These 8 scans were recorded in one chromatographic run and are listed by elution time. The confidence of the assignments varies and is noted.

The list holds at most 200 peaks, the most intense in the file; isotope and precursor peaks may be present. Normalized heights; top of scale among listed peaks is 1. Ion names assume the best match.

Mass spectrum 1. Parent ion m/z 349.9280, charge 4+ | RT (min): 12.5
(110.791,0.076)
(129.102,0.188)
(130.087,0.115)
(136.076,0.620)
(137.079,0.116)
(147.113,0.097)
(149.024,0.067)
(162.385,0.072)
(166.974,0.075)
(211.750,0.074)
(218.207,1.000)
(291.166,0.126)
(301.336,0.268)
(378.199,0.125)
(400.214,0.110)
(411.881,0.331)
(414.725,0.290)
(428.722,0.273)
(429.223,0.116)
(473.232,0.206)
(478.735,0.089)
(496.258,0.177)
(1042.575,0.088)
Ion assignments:
y1 +K 147.11
y3 +SG 291.17
y4 +S 378.20
b8^2+ 400.21
b9^2+ +G 428.72
y1-H2O 129.10
y1-NH3 130.09
immonium Y 136.08
immonium Y iso1 137.08
b9^2+ iso1 429.22
Peptide candidates:
- DRLGGRSGGYSSGK 90%
Cleavages seen: 5 of 13
Order not shown by the fragments: D1-G8, S12-G13

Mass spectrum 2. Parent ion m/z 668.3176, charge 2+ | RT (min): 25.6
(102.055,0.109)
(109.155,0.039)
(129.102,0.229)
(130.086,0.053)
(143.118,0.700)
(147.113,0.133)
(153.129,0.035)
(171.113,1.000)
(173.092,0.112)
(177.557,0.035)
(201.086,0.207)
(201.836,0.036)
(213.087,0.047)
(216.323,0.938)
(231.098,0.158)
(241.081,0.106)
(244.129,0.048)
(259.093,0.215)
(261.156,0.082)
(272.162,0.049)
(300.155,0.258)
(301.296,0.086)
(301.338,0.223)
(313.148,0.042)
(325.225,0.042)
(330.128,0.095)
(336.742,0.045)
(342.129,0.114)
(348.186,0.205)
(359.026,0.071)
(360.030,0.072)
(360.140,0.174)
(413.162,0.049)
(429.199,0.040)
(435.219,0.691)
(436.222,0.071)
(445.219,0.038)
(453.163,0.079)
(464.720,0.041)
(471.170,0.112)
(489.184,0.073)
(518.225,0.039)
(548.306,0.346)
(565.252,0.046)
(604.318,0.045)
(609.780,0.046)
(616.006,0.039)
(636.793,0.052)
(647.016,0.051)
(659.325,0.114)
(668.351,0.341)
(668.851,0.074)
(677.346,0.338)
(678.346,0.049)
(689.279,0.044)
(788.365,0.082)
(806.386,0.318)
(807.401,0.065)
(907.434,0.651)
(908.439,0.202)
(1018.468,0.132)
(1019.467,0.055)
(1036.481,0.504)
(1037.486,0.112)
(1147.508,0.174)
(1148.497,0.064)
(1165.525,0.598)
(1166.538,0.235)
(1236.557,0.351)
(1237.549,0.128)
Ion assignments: none
Peptide candidates: unassigned

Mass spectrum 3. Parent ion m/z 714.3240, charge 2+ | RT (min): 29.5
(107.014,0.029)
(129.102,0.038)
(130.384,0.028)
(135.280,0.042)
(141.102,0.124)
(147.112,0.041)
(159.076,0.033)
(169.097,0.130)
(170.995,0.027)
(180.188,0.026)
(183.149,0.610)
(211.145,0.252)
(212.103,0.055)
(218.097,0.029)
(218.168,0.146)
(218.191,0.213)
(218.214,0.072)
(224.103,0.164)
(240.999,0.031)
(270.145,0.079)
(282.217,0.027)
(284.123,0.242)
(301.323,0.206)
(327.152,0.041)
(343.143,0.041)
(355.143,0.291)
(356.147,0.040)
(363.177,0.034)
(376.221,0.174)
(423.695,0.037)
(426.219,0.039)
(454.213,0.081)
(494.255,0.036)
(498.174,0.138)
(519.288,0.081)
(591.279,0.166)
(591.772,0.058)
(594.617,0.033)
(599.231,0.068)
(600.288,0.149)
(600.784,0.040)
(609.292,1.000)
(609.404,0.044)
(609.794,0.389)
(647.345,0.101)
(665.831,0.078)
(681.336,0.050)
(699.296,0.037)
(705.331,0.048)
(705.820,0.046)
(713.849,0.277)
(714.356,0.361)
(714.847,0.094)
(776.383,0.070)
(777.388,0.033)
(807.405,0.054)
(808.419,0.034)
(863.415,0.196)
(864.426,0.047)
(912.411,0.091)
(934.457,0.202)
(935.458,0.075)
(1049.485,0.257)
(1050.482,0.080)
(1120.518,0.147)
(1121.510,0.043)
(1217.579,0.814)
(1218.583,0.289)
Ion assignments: none
Peptide candidates: not identified

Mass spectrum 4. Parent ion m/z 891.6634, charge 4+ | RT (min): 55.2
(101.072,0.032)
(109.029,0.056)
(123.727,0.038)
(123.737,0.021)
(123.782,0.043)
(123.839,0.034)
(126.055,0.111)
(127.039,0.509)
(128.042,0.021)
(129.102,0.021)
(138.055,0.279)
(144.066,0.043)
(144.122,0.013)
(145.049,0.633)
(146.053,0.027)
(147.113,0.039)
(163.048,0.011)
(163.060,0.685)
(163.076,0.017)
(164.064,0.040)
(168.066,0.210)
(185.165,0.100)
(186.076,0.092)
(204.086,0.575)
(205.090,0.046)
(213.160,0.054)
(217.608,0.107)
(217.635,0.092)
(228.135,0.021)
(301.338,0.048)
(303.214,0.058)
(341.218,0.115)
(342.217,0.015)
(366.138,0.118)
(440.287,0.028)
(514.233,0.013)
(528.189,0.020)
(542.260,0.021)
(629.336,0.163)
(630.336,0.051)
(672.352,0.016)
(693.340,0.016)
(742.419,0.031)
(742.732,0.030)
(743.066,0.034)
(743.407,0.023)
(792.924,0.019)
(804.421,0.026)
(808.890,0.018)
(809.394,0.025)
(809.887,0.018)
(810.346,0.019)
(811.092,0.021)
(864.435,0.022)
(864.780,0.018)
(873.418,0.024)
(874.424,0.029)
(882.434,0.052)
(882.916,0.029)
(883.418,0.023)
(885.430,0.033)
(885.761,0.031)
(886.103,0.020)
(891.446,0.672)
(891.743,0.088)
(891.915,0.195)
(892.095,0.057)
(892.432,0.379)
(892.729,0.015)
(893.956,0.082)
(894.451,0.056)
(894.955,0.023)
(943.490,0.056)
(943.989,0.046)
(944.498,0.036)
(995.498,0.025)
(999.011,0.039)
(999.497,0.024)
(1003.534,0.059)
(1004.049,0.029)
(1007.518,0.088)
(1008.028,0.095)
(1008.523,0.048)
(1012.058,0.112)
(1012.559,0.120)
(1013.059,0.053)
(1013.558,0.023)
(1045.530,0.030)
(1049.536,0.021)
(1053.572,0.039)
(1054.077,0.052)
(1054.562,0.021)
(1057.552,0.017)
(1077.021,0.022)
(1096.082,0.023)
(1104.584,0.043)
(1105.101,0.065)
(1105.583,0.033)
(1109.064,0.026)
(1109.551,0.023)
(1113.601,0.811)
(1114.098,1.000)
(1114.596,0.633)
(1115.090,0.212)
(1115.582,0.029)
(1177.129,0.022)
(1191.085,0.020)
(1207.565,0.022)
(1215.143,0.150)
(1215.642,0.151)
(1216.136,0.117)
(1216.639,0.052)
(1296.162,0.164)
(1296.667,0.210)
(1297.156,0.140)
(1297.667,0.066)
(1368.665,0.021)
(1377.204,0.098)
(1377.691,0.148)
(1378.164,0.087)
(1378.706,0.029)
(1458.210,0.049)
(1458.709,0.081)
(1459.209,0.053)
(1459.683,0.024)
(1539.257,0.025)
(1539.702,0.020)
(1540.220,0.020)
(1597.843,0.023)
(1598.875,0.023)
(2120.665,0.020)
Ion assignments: none
Peptide candidates: unidentified

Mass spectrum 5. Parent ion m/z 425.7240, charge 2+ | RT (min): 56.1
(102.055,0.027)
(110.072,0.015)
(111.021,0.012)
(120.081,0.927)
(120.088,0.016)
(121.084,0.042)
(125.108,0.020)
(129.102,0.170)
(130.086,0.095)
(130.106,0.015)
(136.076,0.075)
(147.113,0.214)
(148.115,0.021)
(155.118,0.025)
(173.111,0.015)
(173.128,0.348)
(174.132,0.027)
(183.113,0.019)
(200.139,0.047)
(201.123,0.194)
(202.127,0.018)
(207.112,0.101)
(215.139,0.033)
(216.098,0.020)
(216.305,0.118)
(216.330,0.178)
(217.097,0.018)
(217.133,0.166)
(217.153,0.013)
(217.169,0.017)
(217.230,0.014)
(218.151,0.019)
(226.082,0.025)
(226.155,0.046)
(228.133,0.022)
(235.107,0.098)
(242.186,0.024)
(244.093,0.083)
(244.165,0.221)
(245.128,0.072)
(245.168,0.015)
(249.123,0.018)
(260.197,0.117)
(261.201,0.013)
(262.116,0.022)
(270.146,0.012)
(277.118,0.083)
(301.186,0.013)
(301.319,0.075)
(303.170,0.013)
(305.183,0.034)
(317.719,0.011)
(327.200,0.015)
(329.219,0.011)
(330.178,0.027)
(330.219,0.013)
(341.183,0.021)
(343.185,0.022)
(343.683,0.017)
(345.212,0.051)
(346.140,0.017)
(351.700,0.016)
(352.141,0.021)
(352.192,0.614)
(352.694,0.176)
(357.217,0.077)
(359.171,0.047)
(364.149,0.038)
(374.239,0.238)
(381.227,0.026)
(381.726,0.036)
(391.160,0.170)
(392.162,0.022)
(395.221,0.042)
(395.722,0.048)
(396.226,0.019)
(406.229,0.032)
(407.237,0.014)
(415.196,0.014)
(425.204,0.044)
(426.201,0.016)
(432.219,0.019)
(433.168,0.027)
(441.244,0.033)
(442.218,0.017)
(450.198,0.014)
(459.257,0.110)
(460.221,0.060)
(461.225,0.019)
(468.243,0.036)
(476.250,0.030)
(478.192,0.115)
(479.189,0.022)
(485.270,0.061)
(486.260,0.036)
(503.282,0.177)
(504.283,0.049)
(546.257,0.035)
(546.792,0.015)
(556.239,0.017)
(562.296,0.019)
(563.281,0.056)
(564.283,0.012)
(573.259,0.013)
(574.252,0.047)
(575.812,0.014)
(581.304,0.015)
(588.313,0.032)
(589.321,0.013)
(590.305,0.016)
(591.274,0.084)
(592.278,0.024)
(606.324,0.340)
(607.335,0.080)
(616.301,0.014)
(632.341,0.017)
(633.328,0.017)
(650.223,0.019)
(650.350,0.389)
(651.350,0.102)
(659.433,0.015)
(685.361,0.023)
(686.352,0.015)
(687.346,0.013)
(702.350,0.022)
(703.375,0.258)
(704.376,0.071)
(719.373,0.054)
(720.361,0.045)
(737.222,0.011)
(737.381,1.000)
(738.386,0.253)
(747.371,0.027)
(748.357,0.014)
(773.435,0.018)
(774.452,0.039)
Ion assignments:
y1 +K 147.11
y2 +P 244.17
y3 +T 345.21
y4 +N 459.26
y5 +F 606.32
y6 +P 703.38
y6^2+ 352.19
b2 +FP 245.13
y1-H2O 129.10
y1-NH3 130.09
y2-H2O 226.16
y3-H2O 327.20
y4-H2O 441.24
y5-H2O 588.31
y6-H2O 685.36
y6-NH3 686.35
y6-H2O^2+ 343.19
a2 217.13
internal PFN 359.17
internal PFNT 460.22
immonium F 120.08
immonium F iso1 121.08
y1-H2O iso1 130.11
y1 iso1 148.12
y2 iso1 245.17
y6^2+ iso1 352.69
internal PFNT iso1 461.23
y5-H2O iso1 589.32
y6 iso1 704.38
Peptide candidates:
- FPFNTPK 90%
Cleavages seen: 6 of 6
Order not shown by the fragments: none

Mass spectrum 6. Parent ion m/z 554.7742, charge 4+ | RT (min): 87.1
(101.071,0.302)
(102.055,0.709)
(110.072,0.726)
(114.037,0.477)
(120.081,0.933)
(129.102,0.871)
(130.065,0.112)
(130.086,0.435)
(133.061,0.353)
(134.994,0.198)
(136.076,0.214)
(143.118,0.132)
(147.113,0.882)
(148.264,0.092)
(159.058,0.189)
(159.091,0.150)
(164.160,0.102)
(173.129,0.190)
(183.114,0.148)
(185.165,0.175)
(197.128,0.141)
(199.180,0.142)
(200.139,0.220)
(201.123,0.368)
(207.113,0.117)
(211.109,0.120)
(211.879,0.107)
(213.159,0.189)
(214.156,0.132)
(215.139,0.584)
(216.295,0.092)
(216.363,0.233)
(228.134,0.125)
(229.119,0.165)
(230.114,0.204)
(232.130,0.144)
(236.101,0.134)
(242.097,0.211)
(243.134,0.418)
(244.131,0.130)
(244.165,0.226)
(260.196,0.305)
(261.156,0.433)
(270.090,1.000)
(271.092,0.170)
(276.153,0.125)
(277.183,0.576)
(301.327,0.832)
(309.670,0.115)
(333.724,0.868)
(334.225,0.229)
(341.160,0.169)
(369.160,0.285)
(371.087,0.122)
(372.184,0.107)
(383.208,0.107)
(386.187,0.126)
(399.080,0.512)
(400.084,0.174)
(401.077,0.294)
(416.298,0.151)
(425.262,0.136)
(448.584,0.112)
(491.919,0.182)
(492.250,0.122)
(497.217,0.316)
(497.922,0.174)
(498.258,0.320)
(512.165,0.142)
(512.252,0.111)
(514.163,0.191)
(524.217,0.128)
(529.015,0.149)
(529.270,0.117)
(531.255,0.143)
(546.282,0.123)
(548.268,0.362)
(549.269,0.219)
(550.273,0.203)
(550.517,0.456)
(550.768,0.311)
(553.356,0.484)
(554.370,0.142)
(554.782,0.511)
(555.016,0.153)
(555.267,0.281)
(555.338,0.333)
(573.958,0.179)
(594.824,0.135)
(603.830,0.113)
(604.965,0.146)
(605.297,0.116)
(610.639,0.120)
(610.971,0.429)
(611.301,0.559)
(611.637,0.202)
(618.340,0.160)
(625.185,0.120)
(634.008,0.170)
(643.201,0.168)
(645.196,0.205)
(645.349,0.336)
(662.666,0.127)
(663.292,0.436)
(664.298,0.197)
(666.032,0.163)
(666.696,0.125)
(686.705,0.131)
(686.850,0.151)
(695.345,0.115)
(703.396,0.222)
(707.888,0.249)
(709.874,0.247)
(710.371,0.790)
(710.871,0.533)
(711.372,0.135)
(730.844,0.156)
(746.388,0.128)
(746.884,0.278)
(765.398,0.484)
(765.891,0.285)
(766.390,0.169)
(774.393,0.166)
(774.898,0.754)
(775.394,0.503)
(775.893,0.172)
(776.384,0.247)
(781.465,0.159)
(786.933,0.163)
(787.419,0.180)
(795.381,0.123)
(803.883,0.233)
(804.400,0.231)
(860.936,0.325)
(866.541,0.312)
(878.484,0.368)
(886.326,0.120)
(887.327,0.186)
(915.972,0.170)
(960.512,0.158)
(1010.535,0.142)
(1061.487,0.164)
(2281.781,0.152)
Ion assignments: none
Peptide candidates: unidentified

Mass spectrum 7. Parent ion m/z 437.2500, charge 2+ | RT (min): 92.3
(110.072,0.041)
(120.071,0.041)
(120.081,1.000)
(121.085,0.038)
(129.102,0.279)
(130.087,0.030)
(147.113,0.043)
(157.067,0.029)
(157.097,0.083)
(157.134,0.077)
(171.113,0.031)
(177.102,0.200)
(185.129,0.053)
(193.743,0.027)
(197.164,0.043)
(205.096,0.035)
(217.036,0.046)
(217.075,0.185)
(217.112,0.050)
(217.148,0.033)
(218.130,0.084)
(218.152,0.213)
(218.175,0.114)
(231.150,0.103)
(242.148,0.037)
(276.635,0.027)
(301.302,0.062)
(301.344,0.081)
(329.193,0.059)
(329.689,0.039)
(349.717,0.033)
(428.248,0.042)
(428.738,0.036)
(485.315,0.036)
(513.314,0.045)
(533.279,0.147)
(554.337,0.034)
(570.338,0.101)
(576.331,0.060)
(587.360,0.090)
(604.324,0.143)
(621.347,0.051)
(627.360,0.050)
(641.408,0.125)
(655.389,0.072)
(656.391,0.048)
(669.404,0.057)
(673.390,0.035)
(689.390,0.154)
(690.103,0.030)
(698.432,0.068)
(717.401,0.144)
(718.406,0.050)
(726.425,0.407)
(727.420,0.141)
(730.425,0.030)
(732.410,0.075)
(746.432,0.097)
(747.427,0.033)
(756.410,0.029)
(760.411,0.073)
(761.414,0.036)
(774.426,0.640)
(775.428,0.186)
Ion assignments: none
Peptide candidates: none found

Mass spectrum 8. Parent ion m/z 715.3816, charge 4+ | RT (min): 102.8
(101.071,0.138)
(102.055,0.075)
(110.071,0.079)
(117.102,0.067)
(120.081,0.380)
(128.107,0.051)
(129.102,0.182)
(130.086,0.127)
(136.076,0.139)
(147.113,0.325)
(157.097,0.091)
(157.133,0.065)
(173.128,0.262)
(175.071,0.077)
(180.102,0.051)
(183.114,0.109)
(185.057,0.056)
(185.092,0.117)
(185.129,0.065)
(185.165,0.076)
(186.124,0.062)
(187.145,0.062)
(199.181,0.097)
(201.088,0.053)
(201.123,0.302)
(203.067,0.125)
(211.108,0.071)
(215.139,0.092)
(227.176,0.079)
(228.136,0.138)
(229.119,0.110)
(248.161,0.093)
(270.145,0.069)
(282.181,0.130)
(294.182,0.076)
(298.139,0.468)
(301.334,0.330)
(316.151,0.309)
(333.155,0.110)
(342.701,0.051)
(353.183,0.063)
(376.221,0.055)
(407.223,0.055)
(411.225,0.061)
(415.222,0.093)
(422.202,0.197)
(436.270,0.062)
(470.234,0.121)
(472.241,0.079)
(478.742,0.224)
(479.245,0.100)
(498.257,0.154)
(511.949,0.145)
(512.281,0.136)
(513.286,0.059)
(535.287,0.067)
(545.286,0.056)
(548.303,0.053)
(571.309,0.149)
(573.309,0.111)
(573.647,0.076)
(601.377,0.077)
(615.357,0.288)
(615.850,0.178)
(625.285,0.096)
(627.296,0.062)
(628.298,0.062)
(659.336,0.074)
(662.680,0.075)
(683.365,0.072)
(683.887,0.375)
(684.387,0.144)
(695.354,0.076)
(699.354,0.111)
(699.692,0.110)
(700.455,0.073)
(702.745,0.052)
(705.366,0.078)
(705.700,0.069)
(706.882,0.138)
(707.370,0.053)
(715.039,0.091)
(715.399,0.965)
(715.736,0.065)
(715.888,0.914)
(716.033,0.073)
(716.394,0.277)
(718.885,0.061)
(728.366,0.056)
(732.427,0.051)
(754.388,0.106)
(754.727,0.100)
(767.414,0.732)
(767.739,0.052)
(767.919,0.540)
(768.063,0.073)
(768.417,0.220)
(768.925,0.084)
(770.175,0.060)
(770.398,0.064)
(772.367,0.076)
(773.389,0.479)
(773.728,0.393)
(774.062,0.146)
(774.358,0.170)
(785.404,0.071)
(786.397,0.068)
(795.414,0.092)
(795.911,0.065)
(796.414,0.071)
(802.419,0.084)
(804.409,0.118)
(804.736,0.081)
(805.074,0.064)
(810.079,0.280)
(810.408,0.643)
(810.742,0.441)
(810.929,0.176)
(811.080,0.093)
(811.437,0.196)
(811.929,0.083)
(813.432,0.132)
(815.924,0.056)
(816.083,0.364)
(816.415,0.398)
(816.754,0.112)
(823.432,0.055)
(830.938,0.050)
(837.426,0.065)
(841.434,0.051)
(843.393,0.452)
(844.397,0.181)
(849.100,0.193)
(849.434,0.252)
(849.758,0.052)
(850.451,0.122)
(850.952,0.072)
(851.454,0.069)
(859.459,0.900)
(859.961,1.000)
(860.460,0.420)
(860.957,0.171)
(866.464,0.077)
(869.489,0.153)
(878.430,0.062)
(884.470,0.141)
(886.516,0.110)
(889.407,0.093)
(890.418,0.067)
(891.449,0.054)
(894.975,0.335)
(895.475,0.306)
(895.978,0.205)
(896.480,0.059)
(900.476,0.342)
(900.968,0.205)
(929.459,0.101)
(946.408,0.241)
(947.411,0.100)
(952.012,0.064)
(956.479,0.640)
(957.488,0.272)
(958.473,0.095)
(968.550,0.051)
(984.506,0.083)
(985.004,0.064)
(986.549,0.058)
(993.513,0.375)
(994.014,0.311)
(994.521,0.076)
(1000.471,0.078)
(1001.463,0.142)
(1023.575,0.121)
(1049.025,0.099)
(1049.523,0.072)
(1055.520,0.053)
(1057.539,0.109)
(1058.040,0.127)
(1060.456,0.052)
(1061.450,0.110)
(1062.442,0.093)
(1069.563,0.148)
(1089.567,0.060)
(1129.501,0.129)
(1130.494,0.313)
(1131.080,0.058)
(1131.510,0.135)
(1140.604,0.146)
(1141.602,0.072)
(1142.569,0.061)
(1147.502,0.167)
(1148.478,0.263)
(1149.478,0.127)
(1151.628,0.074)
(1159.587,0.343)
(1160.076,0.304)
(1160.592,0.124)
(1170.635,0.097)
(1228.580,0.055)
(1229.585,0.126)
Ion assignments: none
Peptide candidates: no peptide assigned
Some peaks fit a peptide that may have been co-isolated: VTEQLIEAISNGDFESYTK [z=3] - y1 147.11, b2 201.12, y2 248.16, y3 411.23, y4 498.26, b5 571.31, y5 627.30, b7 813.43, b8 884.47, y9 1060.46

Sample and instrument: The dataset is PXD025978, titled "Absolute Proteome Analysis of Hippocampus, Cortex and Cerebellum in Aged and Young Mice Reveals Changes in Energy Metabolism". Taxon: Mus musculus. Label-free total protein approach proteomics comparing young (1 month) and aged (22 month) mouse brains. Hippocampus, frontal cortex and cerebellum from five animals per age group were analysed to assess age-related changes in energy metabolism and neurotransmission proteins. Brain regions lysed in SDS; MED FASP digestion with LysC then trypsin without cysteine alkylation; LC-MS/MS on Q Exactive HF; MaxQuant analysis with total protein approach quantification. Conditions of this sample: strain: C57BL/10J; extract: SDS lysate, MED FASP LysC and trypsin digest. Protease: trypsin. MS2 spectra: HCD, acquired on Q Exactive HF.